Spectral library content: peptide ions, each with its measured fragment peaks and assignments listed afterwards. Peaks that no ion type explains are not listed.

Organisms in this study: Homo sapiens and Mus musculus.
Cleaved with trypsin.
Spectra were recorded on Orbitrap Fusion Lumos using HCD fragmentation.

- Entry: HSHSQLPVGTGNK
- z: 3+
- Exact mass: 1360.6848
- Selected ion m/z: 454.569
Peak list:
147.1128 , 7 [y1]
169.1336 , 15 [internal PV-28]
197.1285 , 7 [internal PV]
216.0973 , 3 [internal SQ]
225.0983 , 9 [b2]
254.1499 , 2 [internal PVG]
261.1560 , 3 [y2]
280.1225 , 40 [b5-18^2]
289.1278 , 60 [b5^2]
318.1775 , 7 [y3]
330.1407 , 2 [internal GTGN]
336.6653 , 2 [b6-18^2]
336.6877 , 33 [y7^2]
344.1467 , 4 [b3-18]
345.6697 , 18 [b6^2]
353.1570 , 3 [internal HSQ]
355.1979 , 2 [internal PVGT]
362.1571 , 5 [b3]
394.1967 , 6 [b7^2]
419.2250 , 6 [y4]
431.1787 , 7 [b4-18]
449.1893 , 8 [b4]
458.2360 , 5 [y5-18]
459.2199 , 2 [y5-17]
476.2465 , 50 [y5]
526.2618 , 4 [internal PVGTGN]
549.2531 , 3 [a5]
559.2371 , 17 [b5-18]
575.3145 , 27 [y6]
577.2475 , 40 [b5]
654.3565 , 9 [y7-18]
655.3434 , 6 [y7-17]
662.3367 , 8 [a6]
672.3673 , 100 [y7]
690.3312 , 25 [b6]
785.4507 , 7 [y8]
//
Confidence: confident, 99%

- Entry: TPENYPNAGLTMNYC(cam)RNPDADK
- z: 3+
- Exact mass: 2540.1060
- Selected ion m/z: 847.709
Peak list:
147.1128 , 15 [y1]
171.1129 , 34 [a2]
199.1078 , 39 [b2]
262.1400 , 21 [y2]
283.1404 , 12 [internal PNA]
310.1401 , 15 [b3-18]
328.1506 , 25 [b3]
333.1773 , 37 [y3]
340.1624 , 10 [internal PNAG]
341.1459 , 36 [internal PEN]
414.1989 , 8 [a4]
425.1673 , 13 [b4-17]
442.1938 , 48 [b4]
504.2094 , 17 [internal PENY]
545.2570 , 24 [y5]
577.2621 , 39 [a5]
587.2466 , 12 [b5-18]
588.2349 , 9 [b5-17]
605.2571 , 41 [b5]
827.8686 , 11 [y14^2]
828.3696 , 21 [y14^2 13C]
920.4042 , 11 [y16^2]
920.9099 , 24 [y16^2 13C]
960.4269 , 23 [y17-17^2]
960.9246 , 33 [y17-17^2 13C]
968.9348 , 100 [y17^2]
975.4285 , 10 [y8]
1050.4696 , 17 [y18^2]
1138.4932 , 9 [y9]
1163.5070 , 9 [y20-17^2]
1252.5344 , 15 [y10]
1383.5767 , 10 [y11]
1384.5785 , 15 [y11 13C]
1484.6206 , 16 [y12]
1485.6262 , 23 [y12 13C]
//
Confidence: confident, 99%